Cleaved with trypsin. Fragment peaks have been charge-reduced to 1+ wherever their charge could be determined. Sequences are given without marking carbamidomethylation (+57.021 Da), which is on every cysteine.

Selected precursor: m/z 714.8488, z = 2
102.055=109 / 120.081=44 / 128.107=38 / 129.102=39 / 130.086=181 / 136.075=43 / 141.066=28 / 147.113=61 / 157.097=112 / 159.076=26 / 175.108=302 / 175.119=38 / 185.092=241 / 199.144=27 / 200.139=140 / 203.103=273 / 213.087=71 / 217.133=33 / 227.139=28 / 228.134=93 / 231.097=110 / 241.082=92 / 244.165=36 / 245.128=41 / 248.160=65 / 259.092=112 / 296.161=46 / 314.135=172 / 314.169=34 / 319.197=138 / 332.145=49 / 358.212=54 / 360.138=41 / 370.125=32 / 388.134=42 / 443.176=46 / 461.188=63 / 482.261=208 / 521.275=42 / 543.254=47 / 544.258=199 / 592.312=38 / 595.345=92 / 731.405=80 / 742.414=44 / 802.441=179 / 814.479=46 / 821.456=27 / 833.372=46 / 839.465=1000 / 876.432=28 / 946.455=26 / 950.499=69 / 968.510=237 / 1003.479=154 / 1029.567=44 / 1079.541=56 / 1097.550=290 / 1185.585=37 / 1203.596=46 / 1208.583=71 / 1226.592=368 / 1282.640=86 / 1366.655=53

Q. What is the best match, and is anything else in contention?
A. TTEEEPFLYATK - secure

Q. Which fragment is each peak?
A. 147.113 (y1), 248.160 (y2), 319.197 (y3), 482.261 (y4), 595.345 (y5), 742.414 (y6), 839.465 (y7), 968.510 (y8), 1097.550 (y9), 1226.592 (y10), 203.103 (b2), 332.145 (b3), 461.188 (b4), 129.102 (y1-18), 130.086 (y1-17), 821.456 (y7-18), 950.499 (y8-18), 1079.541 (y9-18), 1208.583 (y10-18), 185.092 (b2-18), 314.135 (b3-18), 443.176 (b4-18), 175.108 (a2), 213.087 (TE-18 internal), 217.133 (PF-28 internal), 231.097 (TE internal), 241.082 (EE-18 internal), 245.128 (PF internal), 259.092 (EE internal), 358.212 (PFL internal), 360.138 (TEE internal), 370.125 (EEE-18 internal), 388.134 (EEE internal), 521.275 (PFLY internal), 592.312 (PFLYA internal), 102.055 (immonium E), 120.081 (immonium F), 136.075 (immonium Y)

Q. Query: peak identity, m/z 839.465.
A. The signal at m/z 839.465 corresponds to y7, namely the last 7 residues (PFLYATK), charge 1+.